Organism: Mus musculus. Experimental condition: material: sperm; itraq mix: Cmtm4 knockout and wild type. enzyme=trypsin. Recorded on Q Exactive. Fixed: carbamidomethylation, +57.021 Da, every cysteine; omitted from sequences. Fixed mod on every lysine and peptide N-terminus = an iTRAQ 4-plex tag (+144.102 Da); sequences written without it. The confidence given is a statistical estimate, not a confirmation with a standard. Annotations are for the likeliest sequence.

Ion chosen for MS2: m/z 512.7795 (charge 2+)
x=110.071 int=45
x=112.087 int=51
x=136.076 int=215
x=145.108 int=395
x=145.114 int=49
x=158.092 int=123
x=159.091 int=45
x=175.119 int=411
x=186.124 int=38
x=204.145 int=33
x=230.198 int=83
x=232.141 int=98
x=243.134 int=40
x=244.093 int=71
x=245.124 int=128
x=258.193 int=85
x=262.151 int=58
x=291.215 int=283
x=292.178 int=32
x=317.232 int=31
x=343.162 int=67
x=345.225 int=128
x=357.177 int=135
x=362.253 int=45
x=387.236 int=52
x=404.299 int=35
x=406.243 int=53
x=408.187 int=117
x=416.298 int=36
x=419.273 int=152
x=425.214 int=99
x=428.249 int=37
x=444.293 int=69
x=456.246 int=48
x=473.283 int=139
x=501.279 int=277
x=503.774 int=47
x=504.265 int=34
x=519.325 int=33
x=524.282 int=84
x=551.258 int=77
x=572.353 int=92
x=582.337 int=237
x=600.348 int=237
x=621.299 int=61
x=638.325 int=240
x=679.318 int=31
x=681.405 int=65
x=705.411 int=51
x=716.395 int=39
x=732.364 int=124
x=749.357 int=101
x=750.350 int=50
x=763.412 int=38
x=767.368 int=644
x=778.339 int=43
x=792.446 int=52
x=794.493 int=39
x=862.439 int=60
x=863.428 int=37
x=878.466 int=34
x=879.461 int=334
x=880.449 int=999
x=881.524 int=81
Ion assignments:
112.087 → imm(R-NH3)
136.076 → imm(Y)
145.108 → intact tag
158.092 → y1-NH3
175.119 → y1
230.198 → a1
244.093 → internal-EN
245.124 → y2-NH3
258.193 → b1
262.151 → y2
343.162 → internal-ENV
387.236 → b2
408.187 → y3-NH3
425.214 → y3
473.283 → a3
501.279 → b3
503.774 → prec-H2O^2
504.265 → prec-NH3^2
524.282 → y4
572.353 → a4
582.337 → b4-H2O
600.348 → b4
621.299 → y5-NH3
638.325 → y5
749.357 → y6-H2O
763.412 → b5
767.368 → y6
Leading candidate: IENVYSR
Match probability: 99%
PTMs: only the fixed ones
Chemical formula: C42[13C]3H73N12[15N]O14
Calculated monoisotopic mass: 1023.5471 Da
Mass error: -2.6 ppm
Backbone bonds with an ion: 6 of 6
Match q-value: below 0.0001
Protein: Long-chain-fatty-acid--CoA ligase 5 (Acsl5, Q8JZR0)
Observed mass: 1023.544 Da
Order taken from the database: none